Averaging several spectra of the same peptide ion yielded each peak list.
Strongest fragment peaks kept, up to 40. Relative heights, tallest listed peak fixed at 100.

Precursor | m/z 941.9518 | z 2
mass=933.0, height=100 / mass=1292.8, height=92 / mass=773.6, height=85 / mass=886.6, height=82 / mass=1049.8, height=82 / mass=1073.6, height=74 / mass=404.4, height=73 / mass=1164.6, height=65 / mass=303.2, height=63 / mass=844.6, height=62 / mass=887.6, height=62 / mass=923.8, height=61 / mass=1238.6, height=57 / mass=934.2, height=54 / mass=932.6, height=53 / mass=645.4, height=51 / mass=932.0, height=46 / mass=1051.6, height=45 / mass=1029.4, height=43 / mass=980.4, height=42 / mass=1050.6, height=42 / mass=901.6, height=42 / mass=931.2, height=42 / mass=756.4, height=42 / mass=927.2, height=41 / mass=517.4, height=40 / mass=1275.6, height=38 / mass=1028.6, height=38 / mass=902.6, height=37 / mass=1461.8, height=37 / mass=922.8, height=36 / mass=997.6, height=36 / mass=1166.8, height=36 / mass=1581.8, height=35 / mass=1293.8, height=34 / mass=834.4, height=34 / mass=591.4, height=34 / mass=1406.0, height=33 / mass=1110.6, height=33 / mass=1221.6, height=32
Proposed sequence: ADM[Oxidation]GSIQDYLQQITGAR
ID confidence: very strong
Could also be: none
PTMs: oxidation on M3
Molecular formula: C78H127N23O29S
Calculated monoisotopic mass: 1881.8891 Da
Matched intensity: 49%
Cleavages seen: 10 of 16
Assigned peaks: y3 at 303.2, y4 at 404.4, y5 at 517.4, b6 at 591.4, y6 at 645.4, y7 at 773.6, b8 at 834.4, y8 at 886.6, parent-H2O^2 at 933.0, b9 at 997.6, y9 at 1049.8, b10 at 1110.6, y10 at 1164.6, b11 at 1238.6, y11 at 1292.8, y11 M+1 at 1293.8, y12 at 1406.0

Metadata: Species sampled: Danio rerio. How were the ions fragmented? By CID. Fragment masses are of low resolution, good to about 0.5 m/z.